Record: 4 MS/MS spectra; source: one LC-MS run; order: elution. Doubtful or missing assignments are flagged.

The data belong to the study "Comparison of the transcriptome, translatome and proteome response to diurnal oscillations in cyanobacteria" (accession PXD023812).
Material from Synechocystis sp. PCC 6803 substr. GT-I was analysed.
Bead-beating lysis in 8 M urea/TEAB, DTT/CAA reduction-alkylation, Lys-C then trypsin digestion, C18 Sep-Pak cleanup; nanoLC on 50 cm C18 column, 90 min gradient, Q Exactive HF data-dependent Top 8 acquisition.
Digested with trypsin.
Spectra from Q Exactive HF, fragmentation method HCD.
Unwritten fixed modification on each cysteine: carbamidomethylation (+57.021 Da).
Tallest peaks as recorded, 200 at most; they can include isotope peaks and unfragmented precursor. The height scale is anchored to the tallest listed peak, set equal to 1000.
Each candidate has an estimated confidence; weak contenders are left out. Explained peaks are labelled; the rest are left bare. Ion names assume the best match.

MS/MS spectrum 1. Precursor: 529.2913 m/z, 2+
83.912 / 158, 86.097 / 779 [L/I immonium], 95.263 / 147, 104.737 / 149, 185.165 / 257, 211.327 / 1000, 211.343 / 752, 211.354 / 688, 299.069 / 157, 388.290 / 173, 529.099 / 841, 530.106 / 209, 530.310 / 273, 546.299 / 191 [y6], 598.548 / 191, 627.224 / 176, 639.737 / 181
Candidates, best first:
* GVGIGQGAVSGR, probability 60%
* another sequence or form, probability 40%

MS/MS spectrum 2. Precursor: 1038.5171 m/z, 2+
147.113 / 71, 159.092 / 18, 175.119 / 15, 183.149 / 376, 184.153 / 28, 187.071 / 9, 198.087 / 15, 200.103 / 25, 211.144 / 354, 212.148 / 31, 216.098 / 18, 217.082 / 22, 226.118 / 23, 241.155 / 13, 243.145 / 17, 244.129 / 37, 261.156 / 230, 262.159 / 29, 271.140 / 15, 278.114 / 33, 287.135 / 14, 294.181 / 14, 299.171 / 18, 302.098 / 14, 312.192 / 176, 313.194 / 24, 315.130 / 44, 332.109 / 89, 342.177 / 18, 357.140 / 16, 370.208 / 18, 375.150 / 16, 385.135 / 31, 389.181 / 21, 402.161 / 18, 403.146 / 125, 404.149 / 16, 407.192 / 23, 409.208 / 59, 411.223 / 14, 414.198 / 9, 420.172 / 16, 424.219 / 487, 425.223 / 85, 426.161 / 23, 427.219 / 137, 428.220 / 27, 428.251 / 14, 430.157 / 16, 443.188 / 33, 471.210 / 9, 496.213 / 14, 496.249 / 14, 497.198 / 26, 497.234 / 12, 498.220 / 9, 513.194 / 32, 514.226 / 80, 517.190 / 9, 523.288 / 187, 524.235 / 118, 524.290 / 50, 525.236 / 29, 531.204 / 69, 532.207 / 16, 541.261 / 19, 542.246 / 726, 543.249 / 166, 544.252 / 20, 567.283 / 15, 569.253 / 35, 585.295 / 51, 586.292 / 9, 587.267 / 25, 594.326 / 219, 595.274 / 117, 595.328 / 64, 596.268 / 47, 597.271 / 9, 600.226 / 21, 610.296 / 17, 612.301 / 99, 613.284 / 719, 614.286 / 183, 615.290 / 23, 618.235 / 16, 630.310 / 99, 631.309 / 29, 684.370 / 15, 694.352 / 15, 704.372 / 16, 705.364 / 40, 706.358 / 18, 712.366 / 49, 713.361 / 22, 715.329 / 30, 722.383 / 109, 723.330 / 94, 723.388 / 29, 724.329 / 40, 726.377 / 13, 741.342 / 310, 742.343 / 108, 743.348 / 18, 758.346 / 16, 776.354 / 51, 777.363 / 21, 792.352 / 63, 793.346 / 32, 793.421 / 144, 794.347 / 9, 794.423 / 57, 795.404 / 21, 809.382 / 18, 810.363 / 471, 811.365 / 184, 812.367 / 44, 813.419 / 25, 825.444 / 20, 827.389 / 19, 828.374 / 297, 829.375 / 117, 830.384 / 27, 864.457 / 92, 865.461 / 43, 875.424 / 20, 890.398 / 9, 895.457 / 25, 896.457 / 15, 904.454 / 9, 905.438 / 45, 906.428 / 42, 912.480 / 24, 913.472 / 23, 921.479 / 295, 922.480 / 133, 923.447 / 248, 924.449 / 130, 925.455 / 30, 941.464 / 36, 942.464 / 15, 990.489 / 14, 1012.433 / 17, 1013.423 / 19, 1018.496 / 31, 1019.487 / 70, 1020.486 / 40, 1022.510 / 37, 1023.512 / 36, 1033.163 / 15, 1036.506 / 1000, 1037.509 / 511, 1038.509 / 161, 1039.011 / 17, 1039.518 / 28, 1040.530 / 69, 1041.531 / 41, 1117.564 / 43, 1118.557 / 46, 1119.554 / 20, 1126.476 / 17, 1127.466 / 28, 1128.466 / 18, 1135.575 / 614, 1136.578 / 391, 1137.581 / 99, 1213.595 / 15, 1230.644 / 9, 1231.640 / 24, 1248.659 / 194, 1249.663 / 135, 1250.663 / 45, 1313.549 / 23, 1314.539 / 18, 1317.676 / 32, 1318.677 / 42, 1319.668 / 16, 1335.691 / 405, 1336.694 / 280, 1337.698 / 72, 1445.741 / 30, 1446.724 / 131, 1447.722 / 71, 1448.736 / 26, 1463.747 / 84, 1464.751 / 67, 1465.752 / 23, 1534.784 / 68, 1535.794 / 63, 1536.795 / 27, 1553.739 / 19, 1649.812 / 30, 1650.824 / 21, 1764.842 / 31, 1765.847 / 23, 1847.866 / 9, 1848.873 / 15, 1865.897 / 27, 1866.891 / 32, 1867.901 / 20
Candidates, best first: no peptide assigned

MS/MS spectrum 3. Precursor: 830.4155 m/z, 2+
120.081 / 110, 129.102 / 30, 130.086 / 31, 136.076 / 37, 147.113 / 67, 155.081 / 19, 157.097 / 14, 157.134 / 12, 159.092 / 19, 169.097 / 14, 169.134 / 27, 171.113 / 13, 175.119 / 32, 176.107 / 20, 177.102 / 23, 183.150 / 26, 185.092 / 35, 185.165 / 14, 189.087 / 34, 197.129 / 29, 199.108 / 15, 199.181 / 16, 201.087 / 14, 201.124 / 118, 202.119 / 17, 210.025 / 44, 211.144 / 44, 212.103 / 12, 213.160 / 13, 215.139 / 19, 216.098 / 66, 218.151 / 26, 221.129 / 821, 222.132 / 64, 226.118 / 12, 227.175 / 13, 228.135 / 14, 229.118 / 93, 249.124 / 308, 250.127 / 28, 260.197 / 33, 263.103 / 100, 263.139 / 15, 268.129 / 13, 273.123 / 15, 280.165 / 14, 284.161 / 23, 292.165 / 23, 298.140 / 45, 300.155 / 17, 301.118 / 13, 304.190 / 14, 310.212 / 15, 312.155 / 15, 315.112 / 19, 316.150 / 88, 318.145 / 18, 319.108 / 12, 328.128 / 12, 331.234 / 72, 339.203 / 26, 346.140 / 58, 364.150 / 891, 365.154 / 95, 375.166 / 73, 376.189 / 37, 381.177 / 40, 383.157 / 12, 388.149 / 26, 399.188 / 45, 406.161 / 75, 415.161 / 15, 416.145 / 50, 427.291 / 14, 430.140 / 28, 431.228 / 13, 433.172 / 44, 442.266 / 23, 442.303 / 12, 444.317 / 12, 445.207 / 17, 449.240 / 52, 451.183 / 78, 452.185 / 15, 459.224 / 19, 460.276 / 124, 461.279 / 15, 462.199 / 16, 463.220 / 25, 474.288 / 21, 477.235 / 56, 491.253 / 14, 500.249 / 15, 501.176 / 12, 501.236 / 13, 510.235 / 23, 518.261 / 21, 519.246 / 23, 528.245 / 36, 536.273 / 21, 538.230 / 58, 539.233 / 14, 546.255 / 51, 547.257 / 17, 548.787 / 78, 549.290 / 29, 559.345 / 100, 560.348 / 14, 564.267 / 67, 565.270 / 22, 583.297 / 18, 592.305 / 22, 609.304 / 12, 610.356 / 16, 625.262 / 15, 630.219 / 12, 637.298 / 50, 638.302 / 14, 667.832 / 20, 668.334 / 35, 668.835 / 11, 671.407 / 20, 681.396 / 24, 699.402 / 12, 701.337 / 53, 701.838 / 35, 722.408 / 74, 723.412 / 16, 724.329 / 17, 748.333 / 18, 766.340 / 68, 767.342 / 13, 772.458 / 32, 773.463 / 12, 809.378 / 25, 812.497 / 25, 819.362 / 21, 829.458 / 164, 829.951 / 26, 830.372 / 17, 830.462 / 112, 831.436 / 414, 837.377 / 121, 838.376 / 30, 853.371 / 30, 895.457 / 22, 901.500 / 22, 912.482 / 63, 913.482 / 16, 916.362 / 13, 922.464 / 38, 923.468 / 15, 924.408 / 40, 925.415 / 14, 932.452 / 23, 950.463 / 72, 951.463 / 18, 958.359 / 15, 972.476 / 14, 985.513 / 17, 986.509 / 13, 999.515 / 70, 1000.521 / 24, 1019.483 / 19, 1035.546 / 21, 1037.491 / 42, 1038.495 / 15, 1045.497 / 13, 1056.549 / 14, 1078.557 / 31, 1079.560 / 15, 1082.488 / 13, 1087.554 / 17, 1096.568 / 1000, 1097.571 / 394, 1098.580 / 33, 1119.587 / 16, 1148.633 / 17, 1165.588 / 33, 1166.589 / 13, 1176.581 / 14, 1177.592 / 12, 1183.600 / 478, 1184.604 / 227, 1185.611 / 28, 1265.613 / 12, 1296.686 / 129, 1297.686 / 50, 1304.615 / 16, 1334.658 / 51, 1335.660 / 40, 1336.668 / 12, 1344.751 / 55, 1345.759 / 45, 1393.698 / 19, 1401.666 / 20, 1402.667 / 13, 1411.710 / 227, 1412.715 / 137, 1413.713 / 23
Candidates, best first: no confident match

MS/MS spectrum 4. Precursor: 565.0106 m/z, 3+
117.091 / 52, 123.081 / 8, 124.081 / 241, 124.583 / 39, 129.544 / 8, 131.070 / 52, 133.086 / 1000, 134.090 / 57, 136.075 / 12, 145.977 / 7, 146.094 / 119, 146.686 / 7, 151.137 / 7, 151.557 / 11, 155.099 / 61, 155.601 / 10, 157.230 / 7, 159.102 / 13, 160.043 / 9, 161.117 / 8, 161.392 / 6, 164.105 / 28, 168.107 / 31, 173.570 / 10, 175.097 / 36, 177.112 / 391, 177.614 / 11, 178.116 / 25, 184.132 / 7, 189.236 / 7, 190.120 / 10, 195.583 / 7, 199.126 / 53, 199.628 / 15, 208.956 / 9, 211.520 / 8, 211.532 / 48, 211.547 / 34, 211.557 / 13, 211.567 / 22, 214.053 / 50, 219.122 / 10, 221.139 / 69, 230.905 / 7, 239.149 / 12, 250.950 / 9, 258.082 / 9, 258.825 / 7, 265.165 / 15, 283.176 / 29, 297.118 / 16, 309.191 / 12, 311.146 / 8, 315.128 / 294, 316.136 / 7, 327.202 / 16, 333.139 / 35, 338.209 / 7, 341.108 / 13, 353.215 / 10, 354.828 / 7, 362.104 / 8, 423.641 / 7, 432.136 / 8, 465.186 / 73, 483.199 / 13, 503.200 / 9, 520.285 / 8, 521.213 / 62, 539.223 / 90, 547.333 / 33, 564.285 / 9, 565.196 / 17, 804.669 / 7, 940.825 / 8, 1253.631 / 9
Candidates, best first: no confident match